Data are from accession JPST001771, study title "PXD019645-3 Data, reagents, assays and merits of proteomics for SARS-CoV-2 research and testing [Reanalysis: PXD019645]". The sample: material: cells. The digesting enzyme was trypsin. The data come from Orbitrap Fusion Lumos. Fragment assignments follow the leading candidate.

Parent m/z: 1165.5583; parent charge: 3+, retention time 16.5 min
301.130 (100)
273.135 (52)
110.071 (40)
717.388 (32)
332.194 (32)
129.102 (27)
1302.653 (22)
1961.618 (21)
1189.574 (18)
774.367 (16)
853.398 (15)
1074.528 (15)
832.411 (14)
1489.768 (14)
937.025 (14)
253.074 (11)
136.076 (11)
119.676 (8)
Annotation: 332.19 [y3]; 717.39 [y7]; 832.41 [y8]; 1074.53 [y10]; 1189.57 [y11]; 1302.65 [y12]; 301.13 [b2]; 774.37 [b7]; 129.10 [y1-H2O]; 273.14 [a2]; 110.07 [immonium H]; 136.08 [immonium Y]
ID: HYTTGLTLM[Oxidation]DILDTDGDKWLDELDSGLQGQK - 90%
PTMs: oxidation on M9 | Theoretical neutral mass: 3493.6559 Da | Precursor error: -0.8 ppm | Cleavages seen: 8 of 30 | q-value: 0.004 | Order not shown by the fragments: H1-Y2, T3-T7, L8-W19, E22-L23, S25-Q28, G29-K31